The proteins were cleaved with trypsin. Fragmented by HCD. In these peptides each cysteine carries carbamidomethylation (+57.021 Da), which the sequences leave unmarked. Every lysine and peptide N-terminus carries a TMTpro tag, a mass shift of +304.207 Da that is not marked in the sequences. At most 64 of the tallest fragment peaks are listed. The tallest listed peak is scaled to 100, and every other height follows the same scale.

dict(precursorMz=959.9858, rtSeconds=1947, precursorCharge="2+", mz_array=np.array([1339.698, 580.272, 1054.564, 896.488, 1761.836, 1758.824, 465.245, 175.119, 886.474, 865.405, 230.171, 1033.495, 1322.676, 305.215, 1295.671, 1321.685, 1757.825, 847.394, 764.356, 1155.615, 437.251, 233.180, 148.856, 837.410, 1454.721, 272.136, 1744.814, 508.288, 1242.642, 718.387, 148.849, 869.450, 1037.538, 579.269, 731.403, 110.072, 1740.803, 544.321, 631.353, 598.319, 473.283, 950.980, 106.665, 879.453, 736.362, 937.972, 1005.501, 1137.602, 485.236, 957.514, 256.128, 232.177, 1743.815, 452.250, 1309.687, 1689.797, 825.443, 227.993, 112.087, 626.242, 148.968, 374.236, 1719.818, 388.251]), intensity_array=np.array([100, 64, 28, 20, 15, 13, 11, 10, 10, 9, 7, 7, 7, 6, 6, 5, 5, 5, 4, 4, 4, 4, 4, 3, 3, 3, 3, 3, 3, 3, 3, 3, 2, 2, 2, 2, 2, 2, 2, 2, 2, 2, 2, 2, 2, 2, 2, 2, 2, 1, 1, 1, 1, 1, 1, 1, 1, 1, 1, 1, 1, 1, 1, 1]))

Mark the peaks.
[(1339.698, "y(14)"), (580.272, "b(2)"), (1054.564, "y(11)"), (465.245, "b(1)"), (175.119, "y(1)"), (886.474, "y(9)"), (865.405, "b(5)"), (1033.495, "b(7)"), (1322.676, "y(14)-NH3"), (305.215, "whole tag"), (1321.685, "y(14)-H2O"), (847.394, "b(5)-H2O"), (764.356, "b(4)"), (1155.615, "y(12)"), (437.251, "a(1)"), (837.410, "a(5)"), (1454.721, "y(15)"), (272.136, "y(2)-NH3"), (1242.642, "y(13)"), (718.387, "y(7)"), (869.450, "y(9)-NH3"), (1037.538, "y(11)-NH3"), (544.321, "y(5)"), (631.353, "y(6)"), (473.283, "y(4)"), (950.980, "precursor-H2O^2"), (736.362, "a(4)"), (1005.501, "a(7)"), (1137.602, "y(12)-H2O"), (485.236, "internal PASSAA"), (957.514, "y(10)"), (256.128, "internal PAS"), (112.087, "Imm-R-NH3")]

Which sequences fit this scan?
CDPSTPAPASSAALNR
P(correct): 99%

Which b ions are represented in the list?
b1, b2, b4, b5 and b7.

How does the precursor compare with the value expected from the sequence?
The computed m/z is 959.9842; the error is therefore +1.6 ppm.

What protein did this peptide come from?
mRNA-decapping enzyme 1B (DCP1B, Q8IZD4, Homo sapiens), residues 369 to 384.